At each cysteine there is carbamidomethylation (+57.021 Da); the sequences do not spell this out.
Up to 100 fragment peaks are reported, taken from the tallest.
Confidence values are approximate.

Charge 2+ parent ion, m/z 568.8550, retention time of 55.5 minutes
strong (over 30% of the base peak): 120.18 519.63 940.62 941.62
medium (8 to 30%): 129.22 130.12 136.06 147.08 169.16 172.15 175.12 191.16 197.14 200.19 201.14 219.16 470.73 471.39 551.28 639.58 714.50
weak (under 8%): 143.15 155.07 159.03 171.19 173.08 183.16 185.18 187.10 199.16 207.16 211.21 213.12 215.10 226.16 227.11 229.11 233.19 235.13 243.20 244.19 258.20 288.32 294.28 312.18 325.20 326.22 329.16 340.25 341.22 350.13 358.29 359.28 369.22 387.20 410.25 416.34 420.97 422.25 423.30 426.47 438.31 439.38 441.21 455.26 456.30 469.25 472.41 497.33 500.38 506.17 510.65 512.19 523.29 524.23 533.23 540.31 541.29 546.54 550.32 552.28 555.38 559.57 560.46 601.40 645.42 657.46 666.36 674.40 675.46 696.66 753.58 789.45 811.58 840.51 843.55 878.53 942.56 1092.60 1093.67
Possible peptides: {"VPPEITLVLR": "99%"}
Modified residues: none | Formula: C53H93N13O14 | Precursor mass error: -0.9 ppm | Explained intensity: 36% | Bonds covered: 9 of 9 | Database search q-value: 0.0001 | Protein match: non-specific serine/threonine protein kinase (A0A913YCT5) | Organism: Exaiptasia diaphana
Peaks accounted for: y9++ = 519.63, y8 = 940.62, y8 isotope = 941.62, a2 = 169.16, y8++ = 470.73, b2 = 197.14, y1 = 175.12, y6 = 714.50, y2 = 288.32, y5 = 601.40, b3 = 294.28, y7 = 843.55, y4 = 500.38, y3-H2O = 369.22, y3 = 387.20, b4 = 423.30

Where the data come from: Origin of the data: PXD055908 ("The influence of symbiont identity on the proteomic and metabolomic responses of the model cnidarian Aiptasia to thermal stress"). Sample source (organism): Exaiptasia diaphana. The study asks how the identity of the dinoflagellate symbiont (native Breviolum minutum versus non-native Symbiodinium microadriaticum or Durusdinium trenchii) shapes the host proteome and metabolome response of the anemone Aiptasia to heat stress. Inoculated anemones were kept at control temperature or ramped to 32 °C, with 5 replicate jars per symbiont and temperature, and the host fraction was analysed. Proteins were subjected to digestion with trypsin. Instrument = Orbitrap Fusion Lumos; fragmentation = HCD. Fragment m/z values are accurate only to about 0.5.